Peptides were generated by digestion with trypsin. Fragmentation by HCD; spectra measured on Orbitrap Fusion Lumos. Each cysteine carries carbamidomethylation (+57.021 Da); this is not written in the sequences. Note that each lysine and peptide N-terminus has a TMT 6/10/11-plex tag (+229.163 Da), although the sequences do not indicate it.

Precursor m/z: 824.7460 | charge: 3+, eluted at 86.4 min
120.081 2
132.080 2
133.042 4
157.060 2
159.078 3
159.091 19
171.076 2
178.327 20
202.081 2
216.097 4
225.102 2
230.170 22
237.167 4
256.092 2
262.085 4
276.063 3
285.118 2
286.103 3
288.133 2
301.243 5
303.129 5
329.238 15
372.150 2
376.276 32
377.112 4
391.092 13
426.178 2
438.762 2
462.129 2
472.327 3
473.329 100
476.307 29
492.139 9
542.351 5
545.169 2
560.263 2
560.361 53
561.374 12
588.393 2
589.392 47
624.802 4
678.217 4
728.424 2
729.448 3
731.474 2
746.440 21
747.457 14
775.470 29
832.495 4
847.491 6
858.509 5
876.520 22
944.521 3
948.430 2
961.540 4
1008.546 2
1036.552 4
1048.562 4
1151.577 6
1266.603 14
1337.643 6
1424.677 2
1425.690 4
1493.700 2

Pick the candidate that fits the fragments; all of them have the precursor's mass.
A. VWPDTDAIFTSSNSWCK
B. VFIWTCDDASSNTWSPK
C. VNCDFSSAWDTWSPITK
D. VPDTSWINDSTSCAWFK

Choose B, VFIWTCDDASSNTWSPK.

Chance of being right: 0.99
Peaks accounted for: 376.276 -> y1 | 473.329 -> y2 | 237.167 -> y2++ | 560.361 -> y3 | 746.440 -> y4 | 847.491 -> y5 | 961.540 -> y6 | 1048.562 -> y7 | 329.238 -> b1 | 476.307 -> b2 | 589.392 -> b3 | 775.470 -> b4 | 876.520 -> b5 | 1036.552 -> b6 | 1151.577 -> b7 | 1266.603 -> b8 | 1337.643 -> b9 | 1424.677 -> b10 | 542.351 -> y3-H2O | 728.424 -> y4-H2O | 858.509 -> b5-H2O | 1493.700 -> b11-H2O | 301.243 -> a1 | 159.078 -> internal AS | 202.081 -> internal SN | 216.097 -> internal NT | 262.085 -> internal TC | 276.063 -> internal CD | 285.118 -> internal SNT-H2O | 288.133 -> internal WT | 303.129 -> internal SNT | 377.112 -> internal TCD | 391.092 -> internal CDD | 462.129 -> internal CDDA | 492.139 -> internal TCDD | 120.081 -> Imm-F | 133.042 -> Imm-C(cam) | 159.091 -> Imm-W | 230.170 -> tag ion